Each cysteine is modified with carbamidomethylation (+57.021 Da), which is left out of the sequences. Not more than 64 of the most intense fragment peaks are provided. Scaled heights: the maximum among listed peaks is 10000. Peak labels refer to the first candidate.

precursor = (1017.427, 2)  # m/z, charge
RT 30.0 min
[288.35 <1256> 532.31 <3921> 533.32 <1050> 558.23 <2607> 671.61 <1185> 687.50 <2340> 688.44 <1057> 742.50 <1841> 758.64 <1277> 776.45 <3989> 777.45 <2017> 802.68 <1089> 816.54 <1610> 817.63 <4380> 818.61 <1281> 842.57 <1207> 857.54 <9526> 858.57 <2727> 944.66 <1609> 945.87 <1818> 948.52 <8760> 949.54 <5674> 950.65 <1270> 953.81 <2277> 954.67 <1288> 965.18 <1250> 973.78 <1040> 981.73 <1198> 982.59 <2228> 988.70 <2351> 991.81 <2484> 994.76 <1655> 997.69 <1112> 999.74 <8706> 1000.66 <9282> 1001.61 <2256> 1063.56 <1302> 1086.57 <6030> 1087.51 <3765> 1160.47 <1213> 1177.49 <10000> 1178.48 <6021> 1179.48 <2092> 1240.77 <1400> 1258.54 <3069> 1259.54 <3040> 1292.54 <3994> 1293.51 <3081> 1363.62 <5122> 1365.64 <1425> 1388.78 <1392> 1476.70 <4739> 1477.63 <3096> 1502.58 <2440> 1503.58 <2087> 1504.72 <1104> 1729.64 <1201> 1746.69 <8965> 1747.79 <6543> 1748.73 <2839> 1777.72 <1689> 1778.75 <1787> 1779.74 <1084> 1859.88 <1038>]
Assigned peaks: 288.35 = y_2 +IR, 532.31 = y_4 +ED, 776.45 = y_6 +ED, 948.52 = y_8 +GD, 1063.56 = y_9 +D, 1177.49 = y_10 +N, 1292.54 = y_11 +D, 1363.62 = y_12 +A, 1476.70 = y_13 +L, 1777.72 = y_16 +GED, 558.23 = b_5, 742.50 = b_7 +LA, 857.54 = b_8 +D, 1086.57 = b_10 +ND, 1258.54 = b_12 +GD, 1502.58 = b_14 +ED, 816.54 = b_15++ +E, 1746.69 = b_16 +D, 1859.88 = b_17 +I, 1160.47 = y_10-NH3, 944.66 = y_17-H2O++, 1729.64 = b_16-NH3, 533.32 = y_4 13C, 777.45 = y_6 13C, 858.57 = b_8 13C, 949.54 = y_8 13C, 1087.51 = b_10 13C, 1178.48 = y_10 13C, 1259.54 = b_12 13C, 1293.51 = y_11 13C, 1477.63 = y_13 13C, 1503.58 = b_14 13C, 1747.79 = b_16 13C, 1778.75 = y_16 13C
Likeliest peptide: KQGEDLADNDGDEDEDIR
Confidence in the match: very high, 99%
Other contenders: nothing close
Formula: C79H124N24O39; Explained intensity: 66%; Cleavages seen: 12 of 17; Precursor neutral mass: 2032.839 Da; Order taken from the database: K1-Q2, G3-D5, G11-D12, E13-D14

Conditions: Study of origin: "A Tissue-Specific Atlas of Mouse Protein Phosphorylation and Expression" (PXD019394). In terms of species, the sample is from Mus musculus. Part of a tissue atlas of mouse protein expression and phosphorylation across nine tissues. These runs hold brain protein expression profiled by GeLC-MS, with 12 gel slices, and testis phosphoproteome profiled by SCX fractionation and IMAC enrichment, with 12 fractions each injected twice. Conditions of this sample: run type: fraction series; material: brain; extract: whole proteome, in-gel tryptic digest; fraction: 5. Peptides were generated by digestion with trypsin. Measured on LTQ Orbitrap (CID). Expect fragment mass errors of up to 0.5 m/z.